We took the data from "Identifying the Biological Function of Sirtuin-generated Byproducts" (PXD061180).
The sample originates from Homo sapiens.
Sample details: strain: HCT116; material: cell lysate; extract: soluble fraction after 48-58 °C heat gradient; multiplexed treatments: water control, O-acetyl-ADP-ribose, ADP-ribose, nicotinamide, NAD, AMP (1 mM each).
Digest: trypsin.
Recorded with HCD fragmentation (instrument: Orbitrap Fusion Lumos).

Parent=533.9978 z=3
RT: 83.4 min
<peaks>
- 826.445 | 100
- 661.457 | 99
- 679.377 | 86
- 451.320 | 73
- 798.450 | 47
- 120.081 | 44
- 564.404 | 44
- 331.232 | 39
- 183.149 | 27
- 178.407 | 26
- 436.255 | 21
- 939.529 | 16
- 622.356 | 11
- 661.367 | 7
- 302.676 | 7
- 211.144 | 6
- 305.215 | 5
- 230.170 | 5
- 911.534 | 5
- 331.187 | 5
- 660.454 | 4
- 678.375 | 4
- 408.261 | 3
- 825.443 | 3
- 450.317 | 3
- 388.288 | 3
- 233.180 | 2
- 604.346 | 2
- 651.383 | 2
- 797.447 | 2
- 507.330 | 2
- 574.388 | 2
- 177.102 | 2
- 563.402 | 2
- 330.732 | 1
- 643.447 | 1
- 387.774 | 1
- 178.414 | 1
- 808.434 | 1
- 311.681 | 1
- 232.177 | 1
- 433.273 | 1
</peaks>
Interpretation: (tmtpro)-MVSGFIPLK(tmtpro) (very strong, 99%)
PTMs: a TMTpro tag on the N-terminus and a TMTpro tag on K9
Molecular formula: C63[13C]14H128N12[15N]4O17S
Calculated monoisotopic mass: 1598.9715 Da
Precursor mass error: +0.0 ppm
Explained intensity: 90%
Backbone bonds with an ion: 7 of 8
Stretches of unproven order: V2-S3
Peak identities:
120.081: F immonium
183.149: int. IP-CO
211.144: int. IP
305.215: tag ion
331.232: y3 2+
387.774: y4 2+
408.261: a1
436.255: b1
451.320: y1
507.330: a2
564.404: y2
604.346: b3-H2O
622.356: b3
643.447: y3-H2O
651.383: a4
661.367: b4-H2O
661.457: y3
679.377: b4
798.450: a5
808.434: b5-H2O
826.445: b5
911.534: a6
939.529: b6